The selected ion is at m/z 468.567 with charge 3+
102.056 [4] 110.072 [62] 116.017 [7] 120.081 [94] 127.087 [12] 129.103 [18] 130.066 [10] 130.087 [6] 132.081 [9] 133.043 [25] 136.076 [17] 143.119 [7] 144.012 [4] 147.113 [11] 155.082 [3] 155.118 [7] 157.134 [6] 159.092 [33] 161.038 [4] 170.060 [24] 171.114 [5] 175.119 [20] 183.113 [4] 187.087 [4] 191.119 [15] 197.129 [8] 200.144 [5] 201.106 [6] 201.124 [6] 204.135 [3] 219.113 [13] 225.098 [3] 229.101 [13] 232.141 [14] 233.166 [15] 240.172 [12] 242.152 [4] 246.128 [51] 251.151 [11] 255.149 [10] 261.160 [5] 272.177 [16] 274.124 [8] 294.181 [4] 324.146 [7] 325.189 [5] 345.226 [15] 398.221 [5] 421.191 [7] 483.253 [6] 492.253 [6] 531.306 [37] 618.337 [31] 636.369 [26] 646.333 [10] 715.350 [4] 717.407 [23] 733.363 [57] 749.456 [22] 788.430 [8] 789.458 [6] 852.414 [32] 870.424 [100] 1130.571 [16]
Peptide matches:
1) C[Carbamidomethyl]LFIHSDWLGR (0.99)
PTMs: carbamidomethylation on C1
Formula: C64H94N18O16S
Calculated monoisotopic mass: 1402.6816 Da
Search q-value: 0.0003
Residues whose order the peaks leave open: C1-L2
Assignments: imm. H 110.072; imm. F 120.081; a1 133.043; int(LG-CO) 143.119; imm. W 159.092; int(LG) 171.114; y1 175.119; int(HS) 225.098; y2 232.141; int(LF-CO) 233.166; a2 246.128; int(IH) 251.151; int(LF) 261.160; b2 274.124; y3 345.226; int(FIH) 398.221; b3 421.191; y8-H2O++ 483.253; y8++ 492.253; y4 531.306; y5 646.333; y6-H2O 715.350; y6 733.363; y7-H2O 852.414; y7 870.424; y9 1130.571

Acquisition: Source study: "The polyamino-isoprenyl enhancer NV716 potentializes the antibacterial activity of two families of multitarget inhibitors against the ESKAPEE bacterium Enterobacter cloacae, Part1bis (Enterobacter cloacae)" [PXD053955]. Origin (species): Enterobacter cloacae. Sample details: strain: ATCC 23355; material: cell lysate; extract: streptavidin enrichment of click-labelled proteins. Proteolysis was carried out with trypsin. The data come from Q Exactive Plus. Fragment m/z values are singly charged equivalents where a charge could be assigned, and as recorded otherwise.